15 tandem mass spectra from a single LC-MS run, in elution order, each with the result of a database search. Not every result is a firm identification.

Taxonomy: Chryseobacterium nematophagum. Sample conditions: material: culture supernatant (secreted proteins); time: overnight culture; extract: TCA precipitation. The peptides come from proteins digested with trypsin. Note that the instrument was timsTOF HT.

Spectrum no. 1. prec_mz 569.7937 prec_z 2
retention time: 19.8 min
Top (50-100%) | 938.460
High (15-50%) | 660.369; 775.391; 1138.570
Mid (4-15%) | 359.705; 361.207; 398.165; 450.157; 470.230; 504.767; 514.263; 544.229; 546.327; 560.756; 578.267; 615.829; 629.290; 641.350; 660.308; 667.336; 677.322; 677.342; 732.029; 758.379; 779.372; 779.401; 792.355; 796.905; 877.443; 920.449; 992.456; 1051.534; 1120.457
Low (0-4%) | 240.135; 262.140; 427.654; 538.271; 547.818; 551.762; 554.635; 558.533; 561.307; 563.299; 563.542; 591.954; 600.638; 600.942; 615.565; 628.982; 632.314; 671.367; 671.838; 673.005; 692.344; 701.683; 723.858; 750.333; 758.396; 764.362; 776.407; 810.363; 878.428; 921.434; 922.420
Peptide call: SLYDNGKVDK (prob. 0.99)
Molecular formula: C49H79N13O18
Calculated monoisotopic mass: 1137.5666 Da
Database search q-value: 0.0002
Assignments: 262.140 [y2]; 361.207 [y3]; 546.327 [y5]; 660.369 [y6]; 775.391 [y7]; 938.460 [y8]; 1051.534 [y9]; 877.443 [b8]; 992.456 [b9]; 758.379 [y7-NH3]; 920.449 [y8-H2O]; 921.434 [y8-NH3]; 1138.570 [parent]

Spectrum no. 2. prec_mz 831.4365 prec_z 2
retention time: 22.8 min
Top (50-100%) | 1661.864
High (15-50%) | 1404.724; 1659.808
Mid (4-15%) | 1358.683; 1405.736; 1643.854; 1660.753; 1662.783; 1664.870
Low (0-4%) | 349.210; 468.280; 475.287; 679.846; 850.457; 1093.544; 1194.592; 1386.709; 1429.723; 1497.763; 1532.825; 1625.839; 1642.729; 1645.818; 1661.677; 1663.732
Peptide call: EKPLTNESSEVVTTK (prob. 0.90)
Molecular formula: C70H120N18O28
Calculated monoisotopic mass: 1660.8519 Da
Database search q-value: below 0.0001
Assignments: 349.210 [y3]; 850.457 [y8]; 1093.544 [y10]; 1194.592 [y11]; 1404.724 [y13]; 1532.825 [y14]; 468.280 [b4]; 1386.709 [y13-H2O]; 1497.763 [b14-H2O]; 1661.864 [parent]; 1405.736 [y13 isotope]

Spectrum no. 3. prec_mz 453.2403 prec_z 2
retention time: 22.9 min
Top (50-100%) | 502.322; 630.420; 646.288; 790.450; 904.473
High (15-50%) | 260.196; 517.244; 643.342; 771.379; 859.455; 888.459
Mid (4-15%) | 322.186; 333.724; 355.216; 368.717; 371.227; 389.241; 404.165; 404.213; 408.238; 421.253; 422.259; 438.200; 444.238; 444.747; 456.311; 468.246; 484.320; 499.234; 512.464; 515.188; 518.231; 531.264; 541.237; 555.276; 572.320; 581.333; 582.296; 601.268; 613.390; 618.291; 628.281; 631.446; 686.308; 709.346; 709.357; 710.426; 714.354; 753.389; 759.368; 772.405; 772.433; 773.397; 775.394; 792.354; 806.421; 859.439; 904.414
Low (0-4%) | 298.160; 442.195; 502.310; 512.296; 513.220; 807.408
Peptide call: DC[+57.0215]KLELK (prob. 0.99)
Molecular formula: C38H68N10O13S
Calculated monoisotopic mass: 904.4688 Da
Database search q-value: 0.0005
Assignments: 260.196 [y2]; 389.241 [y3]; 502.322 [y4]; 630.420 [y5]; 790.450 [y6]; 404.165 [b3]; 517.244 [b4]; 646.288 [b5]; 759.368 [b6]; 371.227 [y3-H2O]; 484.320 [y4-H2O]; 613.390 [y5-NH3]; 772.433 [y6-H2O]; 499.234 [b4-H2O]; 628.281 [b5-H2O]; 618.291 [a5]; 444.238 [parent-H2O^2]; 531.264 [internal C[+57.0215]KLE]

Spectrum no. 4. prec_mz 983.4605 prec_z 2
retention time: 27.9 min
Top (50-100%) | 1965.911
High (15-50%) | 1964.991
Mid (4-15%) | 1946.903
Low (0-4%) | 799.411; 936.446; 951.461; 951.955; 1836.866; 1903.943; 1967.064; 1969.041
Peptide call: ELQSQTLDDM[+15.9949]DLEKER (prob. 0.60) or anything else (prob. 0.40)
Assignments: 936.446 [y7]; 1836.866 [y15]; 951.461 [parent-CH4SO^2]; 1965.911 [parent]; 951.955 [parent-CH4SO^2 isotope]

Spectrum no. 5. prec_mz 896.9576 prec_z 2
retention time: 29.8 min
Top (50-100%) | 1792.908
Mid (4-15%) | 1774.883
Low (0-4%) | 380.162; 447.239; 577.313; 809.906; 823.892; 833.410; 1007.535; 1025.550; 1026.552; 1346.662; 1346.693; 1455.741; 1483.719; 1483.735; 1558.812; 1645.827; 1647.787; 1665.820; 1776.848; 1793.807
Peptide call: FSYIEQPRPIDHYK (prob. 0.90)
Molecular formula: C84H121N21O23
Calculated monoisotopic mass: 1791.8944 Da
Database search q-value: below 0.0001
Assignments: 447.239 [y3]; 1025.550 [y8]; 577.313 [y9^2]; 1558.812 [y12]; 1645.827 [y13]; 1346.662 [b11]; 1483.735 [b12]; 823.892 [b13^2]; 1007.535 [y8-H2O]; 380.162 [b3-H2O]; 1455.741 [a12]; 1792.908 [parent]; 1026.552 [y8 isotope]

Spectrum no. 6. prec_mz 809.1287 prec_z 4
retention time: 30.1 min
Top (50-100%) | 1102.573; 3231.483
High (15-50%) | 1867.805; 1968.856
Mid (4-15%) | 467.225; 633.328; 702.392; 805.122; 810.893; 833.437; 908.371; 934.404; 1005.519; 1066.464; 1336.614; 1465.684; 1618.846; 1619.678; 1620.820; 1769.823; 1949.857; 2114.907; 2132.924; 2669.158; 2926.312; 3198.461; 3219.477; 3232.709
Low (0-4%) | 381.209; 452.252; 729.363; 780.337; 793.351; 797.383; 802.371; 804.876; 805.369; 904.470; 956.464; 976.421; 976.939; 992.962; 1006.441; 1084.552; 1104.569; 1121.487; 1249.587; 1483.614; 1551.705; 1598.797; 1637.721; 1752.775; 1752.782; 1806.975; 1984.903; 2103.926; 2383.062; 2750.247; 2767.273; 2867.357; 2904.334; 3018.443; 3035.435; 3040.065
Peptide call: SEIHPNDDVNKSQSSNDTYPTAMHIAAYK (prob. 0.99)
Molecular formula: C137H209N39O50S
Calculated monoisotopic mass: 3232.4731 Da
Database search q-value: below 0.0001
Assignments: 381.209 [y3]; 452.252 [y4]; 702.392 [y6]; 833.437 [y7]; 904.470 [y8]; 1005.519 [y9]; 1102.573 [y10]; 633.328 [y11^2]; 1769.823 [y16]; 1984.903 [y18]; 992.962 [y18^2]; 2767.273 [y25]; 2904.334 [y26]; 467.225 [b4]; 793.351 [b7]; 908.371 [b8]; 1121.487 [b10]; 1249.587 [b11]; 1336.614 [b12]; 1551.705 [b14]; 1752.775 [b16]; 1867.805 [b17]; 934.404 [b17^2]; 1968.856 [b18]; 1066.464 [b19^2]; 2669.158 [b24]; 1084.552 [y10-H2O]; 1752.782 [y16-NH3]; 2750.247 [y25-NH3]; 976.421 [b18-NH3^2]; 2114.907 [b19-NH3]; 2383.062 [b22-H2O]; 804.876 [parent-NH3^4]; 805.122 [parent-NH3^4 isotope]; 805.369 [parent-NH3^4 2nd isotope]

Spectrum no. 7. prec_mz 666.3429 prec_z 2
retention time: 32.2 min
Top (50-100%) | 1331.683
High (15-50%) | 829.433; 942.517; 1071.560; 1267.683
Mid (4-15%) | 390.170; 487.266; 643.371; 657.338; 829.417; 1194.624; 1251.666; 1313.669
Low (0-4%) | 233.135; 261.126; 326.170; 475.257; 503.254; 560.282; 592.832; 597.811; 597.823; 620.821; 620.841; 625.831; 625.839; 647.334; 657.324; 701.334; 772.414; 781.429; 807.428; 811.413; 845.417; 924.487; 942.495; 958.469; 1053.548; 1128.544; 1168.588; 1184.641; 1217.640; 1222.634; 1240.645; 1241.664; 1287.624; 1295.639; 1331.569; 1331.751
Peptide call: M[+15.9949]LEIGERPWGK (prob. 0.99)
Molecular formula: C59H94N16O17S
Calculated monoisotopic mass: 1330.6704 Da
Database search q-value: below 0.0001
Assignments: 487.266 [y4]; 643.371 [y5]; 772.414 [y6]; 829.433 [y7]; 942.517 [y8]; 1071.560 [y9]; 1184.641 [y10]; 592.832 [y10^2]; 261.126 [b2]; 390.170 [b3]; 503.254 [b4]; 560.282 [b5]; 845.417 [b7]; 1128.544 [b9]; 811.413 [y7-H2O]; 1053.548 [y9-H2O]; 326.170 [b3-CH4SO]; 233.135 [a2]; 475.257 [a4]; 657.338 [parent-H2O^2]; 1331.683 [parent]

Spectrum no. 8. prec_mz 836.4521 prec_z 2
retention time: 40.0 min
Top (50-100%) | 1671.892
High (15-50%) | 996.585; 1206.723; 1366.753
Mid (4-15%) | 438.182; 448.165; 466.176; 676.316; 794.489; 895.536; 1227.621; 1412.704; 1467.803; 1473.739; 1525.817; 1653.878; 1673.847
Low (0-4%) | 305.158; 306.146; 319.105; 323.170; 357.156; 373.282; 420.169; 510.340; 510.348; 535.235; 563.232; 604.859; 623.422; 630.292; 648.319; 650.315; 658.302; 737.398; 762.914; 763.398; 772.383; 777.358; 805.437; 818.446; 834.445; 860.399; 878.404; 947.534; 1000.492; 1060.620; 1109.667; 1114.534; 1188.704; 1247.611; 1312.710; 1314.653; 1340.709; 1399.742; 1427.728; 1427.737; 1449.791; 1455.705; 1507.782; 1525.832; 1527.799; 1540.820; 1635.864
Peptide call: FGTC[+57.0215]PITTGNLHILK (prob. 0.99)
Molecular formula: C75H122N20O21S
Calculated monoisotopic mass: 1670.8814 Da
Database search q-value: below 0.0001
Assignments: 373.282 [y3]; 510.340 [y4]; 623.422 [y5]; 794.489 [y7]; 895.536 [y8]; 996.585 [y9]; 1109.667 [y10]; 1206.723 [y11]; 1366.753 [y12]; 1467.803 [y13]; 762.914 [y14^2]; 306.146 [b3]; 466.176 [b4]; 563.232 [b5]; 676.316 [b6]; 777.358 [b7]; 878.404 [b8]; 650.315 [b12^2]; 1412.704 [b13]; 763.398 [b14^2]; 1188.704 [y11-H2O]; 1449.791 [y13-H2O]; 448.165 [b4-H2O]; 658.302 [b6-H2O]; 860.399 [b8-H2O]; 1507.782 [b14-H2O]; 438.182 [a4]; 535.235 [a5]; 648.319 [a6]; 1671.892 [parent]

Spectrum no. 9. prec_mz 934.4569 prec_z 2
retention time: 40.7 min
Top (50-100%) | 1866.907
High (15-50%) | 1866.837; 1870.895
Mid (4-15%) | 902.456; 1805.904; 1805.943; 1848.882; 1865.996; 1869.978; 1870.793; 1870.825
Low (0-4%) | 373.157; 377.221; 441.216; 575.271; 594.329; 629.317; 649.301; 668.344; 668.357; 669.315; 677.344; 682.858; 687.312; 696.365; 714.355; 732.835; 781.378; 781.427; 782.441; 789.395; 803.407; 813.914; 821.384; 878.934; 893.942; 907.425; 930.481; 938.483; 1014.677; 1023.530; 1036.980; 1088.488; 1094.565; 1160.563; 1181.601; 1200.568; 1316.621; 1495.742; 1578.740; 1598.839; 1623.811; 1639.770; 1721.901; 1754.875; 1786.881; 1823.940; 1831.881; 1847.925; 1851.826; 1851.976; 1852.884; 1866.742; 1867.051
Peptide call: M[+15.9949]PQGGSLSANQINLFM[+15.9949]K (prob. 0.90)
Molecular formula: C79H130N22O26S2
Calculated monoisotopic mass: 1866.8968 Da
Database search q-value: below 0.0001
Assignments: 441.216 [y3]; 668.344 [y5]; 781.427 [y6]; 1023.530 [y8]; 1094.565 [y9]; 1181.601 [y10]; 1495.742 [y14]; 1623.811 [y15]; 373.157 [b3]; 687.312 [b7]; 1200.568 [b12]; 377.221 [y3-CH4SO]; 803.407 [y15-H2O^2]; 781.378 [b9-CH4SO]; 902.456 [parent-CH4SO^2]

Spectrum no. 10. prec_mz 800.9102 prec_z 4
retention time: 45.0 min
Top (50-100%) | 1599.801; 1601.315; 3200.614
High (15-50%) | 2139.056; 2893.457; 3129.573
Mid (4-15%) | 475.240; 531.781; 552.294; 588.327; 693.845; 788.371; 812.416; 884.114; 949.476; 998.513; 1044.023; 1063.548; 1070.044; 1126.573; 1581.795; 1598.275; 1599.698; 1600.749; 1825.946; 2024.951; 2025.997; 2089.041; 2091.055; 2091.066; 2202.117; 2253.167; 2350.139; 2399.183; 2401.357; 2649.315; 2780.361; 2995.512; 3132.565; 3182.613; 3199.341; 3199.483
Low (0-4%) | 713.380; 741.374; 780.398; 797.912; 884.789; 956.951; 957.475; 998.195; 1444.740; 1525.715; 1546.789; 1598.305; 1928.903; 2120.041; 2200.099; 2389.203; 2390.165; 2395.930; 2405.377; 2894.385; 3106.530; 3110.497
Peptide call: AHVIMPYHILLDTYREEEQGGTQIGTTK (prob. 0.90)
Molecular formula: C141H222N38O45S
Calculated monoisotopic mass: 3199.5972 Da
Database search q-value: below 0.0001
Assignments: 956.951 [y17^2]; 2025.997 [y18]; 2139.056 [y19]; 1070.044 [y19^2]; 1126.573 [y20^2]; 2389.203 [y21]; 2649.315 [y23]; 2780.361 [y24]; 2893.457 [y25]; 3129.573 [y27]; 552.294 [b5]; 812.416 [b7]; 949.476 [b8]; 475.240 [b8^2]; 531.781 [b9^2]; 588.327 [b10^2]; 780.398 [b19^3]; 3200.614 [parent]

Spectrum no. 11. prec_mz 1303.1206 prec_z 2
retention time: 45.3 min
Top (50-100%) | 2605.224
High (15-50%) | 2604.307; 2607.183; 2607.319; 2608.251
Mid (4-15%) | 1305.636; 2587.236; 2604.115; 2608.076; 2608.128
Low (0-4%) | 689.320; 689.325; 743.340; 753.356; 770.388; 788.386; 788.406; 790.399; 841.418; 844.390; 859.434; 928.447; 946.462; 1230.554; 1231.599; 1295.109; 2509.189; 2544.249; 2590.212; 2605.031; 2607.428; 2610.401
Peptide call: TWSSNLVASPSENIQFTGATGM[+15.9949]YK (prob. 0.90)
Molecular formula: C114H173N29O39S
Calculated monoisotopic mass: 2604.2166 Da
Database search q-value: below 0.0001
Assignments: 743.340 [y7]; 844.390 [y8]; 689.325 [b6]; 788.386 [b7]; 859.434 [b8]; 946.462 [b9]; 770.388 [b7-H2O]; 841.418 [b8-H2O]; 928.447 [b9-H2O]; 2605.224 [parent]

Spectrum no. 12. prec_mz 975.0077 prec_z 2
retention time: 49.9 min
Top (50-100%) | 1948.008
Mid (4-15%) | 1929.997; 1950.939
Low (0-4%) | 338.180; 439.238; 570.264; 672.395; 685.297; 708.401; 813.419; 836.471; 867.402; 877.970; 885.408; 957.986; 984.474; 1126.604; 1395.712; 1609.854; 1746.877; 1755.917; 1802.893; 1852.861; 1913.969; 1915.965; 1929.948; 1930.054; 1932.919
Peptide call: GHFLDDSLVEKLYGEVK (prob. 0.90)
Molecular formula: C89H137N21O28
Calculated monoisotopic mass: 1947.9942 Da
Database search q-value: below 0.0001
Assignments: 708.401 [y6]; 836.471 [y7]; 877.970 [y15^2]; 570.264 [b5]; 685.297 [b6]; 885.408 [b8]; 984.474 [b9]; 1802.893 [b16]; 867.402 [b8-H2O]

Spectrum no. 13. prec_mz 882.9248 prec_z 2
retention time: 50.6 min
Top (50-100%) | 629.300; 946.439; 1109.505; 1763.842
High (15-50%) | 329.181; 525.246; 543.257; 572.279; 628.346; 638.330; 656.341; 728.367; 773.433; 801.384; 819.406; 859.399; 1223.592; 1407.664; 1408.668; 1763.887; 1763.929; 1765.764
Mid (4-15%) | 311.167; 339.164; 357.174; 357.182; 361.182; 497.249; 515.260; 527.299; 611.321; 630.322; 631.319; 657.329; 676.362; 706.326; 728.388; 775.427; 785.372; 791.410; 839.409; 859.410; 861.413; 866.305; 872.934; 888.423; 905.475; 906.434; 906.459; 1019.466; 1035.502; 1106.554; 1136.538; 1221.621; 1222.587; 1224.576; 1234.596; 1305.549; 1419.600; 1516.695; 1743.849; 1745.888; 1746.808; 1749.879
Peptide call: EGGIWLYSMVGPNGER (prob. 0.99)
Molecular formula: C78H117N21O24S
Calculated monoisotopic mass: 1763.8301 Da
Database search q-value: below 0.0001
Assignments: 361.182 [y3]; 572.279 [y5]; 629.300 [y6]; 728.367 [y7]; 859.410 [y8]; 946.439 [y9]; 1109.505 [y10]; 1222.587 [y11]; 1408.668 [y12]; 357.174 [b4]; 543.257 [b5]; 656.341 [b6]; 819.406 [b7]; 906.434 [b8]; 1136.538 [b10]; 339.164 [b4-H2O]; 525.246 [b5-H2O]; 638.330 [b6-H2O]; 801.384 [b7-H2O]; 888.423 [b8-H2O]; 1019.466 [b9-H2O]; 329.181 [a4]; 515.260 [a5]; 628.346 [a6]; 791.410 [a7]; 1223.592 [y11 isotope]

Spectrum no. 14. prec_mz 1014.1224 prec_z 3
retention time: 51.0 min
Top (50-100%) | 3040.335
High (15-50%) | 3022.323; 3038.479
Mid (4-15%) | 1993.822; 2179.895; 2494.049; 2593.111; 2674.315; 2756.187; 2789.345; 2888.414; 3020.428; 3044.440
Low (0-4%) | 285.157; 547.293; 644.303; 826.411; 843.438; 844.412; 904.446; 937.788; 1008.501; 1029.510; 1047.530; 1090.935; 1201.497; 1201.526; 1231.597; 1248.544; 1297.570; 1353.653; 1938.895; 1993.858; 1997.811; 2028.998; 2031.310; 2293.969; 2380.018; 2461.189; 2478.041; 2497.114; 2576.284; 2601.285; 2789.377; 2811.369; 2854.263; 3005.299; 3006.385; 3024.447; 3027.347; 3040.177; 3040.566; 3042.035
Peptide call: QGVYVNSIWPWSSGYDGVDDQC[+57.0215]GHGTR (prob. 0.90)
Molecular formula: C132H186N38O44S
Calculated monoisotopic mass: 3039.3206 Da
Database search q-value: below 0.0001
Assignments: 1201.497 [y11]; 1993.822 [y18]; 2179.895 [y19]; 2380.018 [y21]; 2494.049 [y22]; 2593.111 [y23]; 2756.187 [y24]; 285.157 [b3]; 547.293 [b5]; 1047.530 [b9]; 644.303 [b6-NH3]; 843.438 [b8-H2O]; 844.412 [b8-NH3]; 1029.510 [b9-H2O]; 3040.335 [parent]

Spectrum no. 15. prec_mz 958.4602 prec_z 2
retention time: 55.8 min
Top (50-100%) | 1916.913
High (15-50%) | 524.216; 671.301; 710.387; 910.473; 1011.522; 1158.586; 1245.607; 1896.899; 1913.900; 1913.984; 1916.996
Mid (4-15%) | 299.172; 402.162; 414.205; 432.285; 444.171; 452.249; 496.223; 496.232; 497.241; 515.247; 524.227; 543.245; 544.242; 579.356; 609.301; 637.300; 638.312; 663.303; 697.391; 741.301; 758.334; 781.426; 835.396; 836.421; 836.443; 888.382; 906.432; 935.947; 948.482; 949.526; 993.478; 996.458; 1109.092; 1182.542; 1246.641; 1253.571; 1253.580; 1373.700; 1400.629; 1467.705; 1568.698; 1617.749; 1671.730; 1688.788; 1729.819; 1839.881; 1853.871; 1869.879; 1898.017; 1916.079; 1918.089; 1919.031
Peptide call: NIADEQSFTEAMFTAIK (prob. 0.99)
Molecular formula: C84H130N20O29S
Calculated monoisotopic mass: 1914.9033 Da
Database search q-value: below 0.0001
Assignments: 432.285 [y4]; 579.356 [y5]; 710.387 [y6]; 781.426 [y7]; 910.473 [y8]; 1011.522 [y9]; 1158.586 [y10]; 1245.607 [y11]; 1373.700 [y12]; 1617.749 [y14]; 1688.788 [y15]; 299.172 [b3]; 414.205 [b4]; 543.245 [b5]; 671.301 [b6]; 758.334 [b7]; 1671.730 [y15-NH3]; 741.301 [b7-NH3]; 888.382 [b8-NH3]; 515.247 [a5]; 444.171 [internal ADEQ]